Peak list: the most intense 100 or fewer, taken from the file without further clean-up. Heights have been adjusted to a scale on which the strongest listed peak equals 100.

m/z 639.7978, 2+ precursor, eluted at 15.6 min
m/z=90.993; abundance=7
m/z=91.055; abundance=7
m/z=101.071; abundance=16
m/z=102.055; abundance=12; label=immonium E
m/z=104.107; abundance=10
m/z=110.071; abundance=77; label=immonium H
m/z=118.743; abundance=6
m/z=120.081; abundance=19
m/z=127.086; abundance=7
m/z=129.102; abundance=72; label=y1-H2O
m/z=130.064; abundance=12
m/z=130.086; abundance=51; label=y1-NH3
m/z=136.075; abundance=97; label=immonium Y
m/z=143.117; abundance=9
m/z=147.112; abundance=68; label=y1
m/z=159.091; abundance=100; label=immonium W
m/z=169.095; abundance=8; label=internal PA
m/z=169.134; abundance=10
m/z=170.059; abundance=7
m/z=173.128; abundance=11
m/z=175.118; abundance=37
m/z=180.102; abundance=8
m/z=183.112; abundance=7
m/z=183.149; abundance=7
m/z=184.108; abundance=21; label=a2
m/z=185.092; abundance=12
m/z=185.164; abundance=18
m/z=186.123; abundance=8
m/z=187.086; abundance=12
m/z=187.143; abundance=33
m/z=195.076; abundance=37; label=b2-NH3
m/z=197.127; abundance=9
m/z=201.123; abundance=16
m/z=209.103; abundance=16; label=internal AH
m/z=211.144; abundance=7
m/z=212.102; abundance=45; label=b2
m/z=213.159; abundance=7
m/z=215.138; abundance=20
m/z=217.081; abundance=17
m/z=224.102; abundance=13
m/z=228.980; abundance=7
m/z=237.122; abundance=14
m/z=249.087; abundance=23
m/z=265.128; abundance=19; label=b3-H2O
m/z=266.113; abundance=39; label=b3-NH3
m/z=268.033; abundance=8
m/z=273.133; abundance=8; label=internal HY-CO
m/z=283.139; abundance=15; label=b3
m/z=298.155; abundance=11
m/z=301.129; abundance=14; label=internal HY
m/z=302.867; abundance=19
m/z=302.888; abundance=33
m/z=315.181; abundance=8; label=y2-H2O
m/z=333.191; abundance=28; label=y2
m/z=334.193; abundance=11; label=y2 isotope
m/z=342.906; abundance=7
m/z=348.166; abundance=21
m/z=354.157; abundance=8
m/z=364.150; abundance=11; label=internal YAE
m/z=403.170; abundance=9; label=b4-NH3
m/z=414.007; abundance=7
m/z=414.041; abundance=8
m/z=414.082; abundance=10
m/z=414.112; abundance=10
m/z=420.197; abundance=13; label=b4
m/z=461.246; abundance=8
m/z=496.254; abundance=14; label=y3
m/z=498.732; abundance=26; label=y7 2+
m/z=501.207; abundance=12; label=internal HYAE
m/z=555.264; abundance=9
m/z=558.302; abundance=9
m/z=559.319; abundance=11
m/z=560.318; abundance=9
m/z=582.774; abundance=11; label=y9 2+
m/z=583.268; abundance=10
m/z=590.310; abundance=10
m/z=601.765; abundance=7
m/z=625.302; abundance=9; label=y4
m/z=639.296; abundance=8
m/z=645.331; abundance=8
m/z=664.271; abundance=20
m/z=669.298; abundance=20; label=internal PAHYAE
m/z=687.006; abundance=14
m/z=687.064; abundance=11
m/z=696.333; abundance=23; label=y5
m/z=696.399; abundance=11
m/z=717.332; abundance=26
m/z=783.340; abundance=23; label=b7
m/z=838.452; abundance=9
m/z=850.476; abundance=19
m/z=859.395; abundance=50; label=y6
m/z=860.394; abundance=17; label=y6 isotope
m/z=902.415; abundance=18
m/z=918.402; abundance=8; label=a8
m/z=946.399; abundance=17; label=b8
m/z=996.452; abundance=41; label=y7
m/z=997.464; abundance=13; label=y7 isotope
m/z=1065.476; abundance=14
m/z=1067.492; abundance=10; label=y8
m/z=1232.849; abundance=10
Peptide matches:
* NPAHYAEYWK - near certain
Molecular formula: C61H79N15O16 | Theoretical neutral mass: 1277.5829 Da | Mass error: -1.5 ppm | Cleavages seen: 9 of 9 | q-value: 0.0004 | Species: Mus musculus | Observed mass: 1277.581 Da | Residues whose order the peaks leave open: none

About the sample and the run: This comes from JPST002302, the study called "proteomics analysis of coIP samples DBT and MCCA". Derived from Mus musculus. Heart lysates in RIPA buffer immunoprecipitated with anti-DBT, anti-MCCA or IgG on protein G beads; tryptic peptides analysed label-free by nanoLC C18 on Q Exactive HF, positive ESI, data-dependent acquisition. Experimental condition: genotype: wild type; treatment: anti-MCCA antibody pull-down. Protease for the digest: trypsin. Method used for fragmentation: HCD.